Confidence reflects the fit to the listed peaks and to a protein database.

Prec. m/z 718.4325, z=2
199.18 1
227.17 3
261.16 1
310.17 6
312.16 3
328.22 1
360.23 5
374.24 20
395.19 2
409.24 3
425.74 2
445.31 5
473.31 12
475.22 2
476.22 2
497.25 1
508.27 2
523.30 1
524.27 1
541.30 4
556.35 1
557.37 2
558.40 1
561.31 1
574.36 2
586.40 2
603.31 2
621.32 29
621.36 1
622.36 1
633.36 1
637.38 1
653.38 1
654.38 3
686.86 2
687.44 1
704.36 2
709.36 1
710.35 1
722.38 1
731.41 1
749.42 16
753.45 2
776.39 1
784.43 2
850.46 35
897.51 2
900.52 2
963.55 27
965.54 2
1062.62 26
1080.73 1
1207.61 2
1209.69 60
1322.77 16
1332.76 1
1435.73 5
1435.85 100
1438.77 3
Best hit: ILFVITKPDVYK
Assignment confidence: 99%
Modified residues: none
Chemical formula: C71H114N14O17
Precursor error: +1.3 ppm
Matched intensity: 87%
Bond coverage: 10 of 11
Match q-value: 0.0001
Order not shown by the fragments: Y11-K12
Fragment annotation: 1435.85 [prec] | 1209.69 [y10] | 850.46 [y7] | 621.32 [y5] | 963.55 [y8] | 1062.62 [y9] | 374.24 [b3] | 749.42 [y6] | 1322.77 [y11] | 473.31 [b4] | 310.17 [y2] | 360.23 [LFV internal] | 445.31 [a4] | 312.16 [PDV internal] | 227.17 [b2] | 409.24 [y3] | 586.40 [b5] | 603.31 [y5-H2O] | 425.74 [y7^2] | 475.22 [PDVY internal] | 687.44 [b6] | 731.41 [y6-H2O] | 524.27 [y4] | 523.30 [y9-NH3^2] | 558.40 [a5] | 653.38 [y11-NH3^2] | 199.18 [a2]

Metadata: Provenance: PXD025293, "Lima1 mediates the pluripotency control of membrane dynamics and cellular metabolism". The sample was sourced from Mus musculus. Proximity-biotinylated lysates (1 mg) digested with LysC/trypsin; biotinylated peptides enriched with anti-biotin antibody beads; C18 Stage tips; nanoElute C18 90 min gradient; timsTOF Pro positive mode PASEF. The sample: treatment: proximity-dependent biotinylation of Lima1 interactors; extract: anti-biotin antibody enrichment of biotinylated peptides. Protease for the digest: trypsin. Instrument used: timsTOF Pro. Peaks come from MaxQuant's processed lists, in which most multiply charged fragments are given as 1+.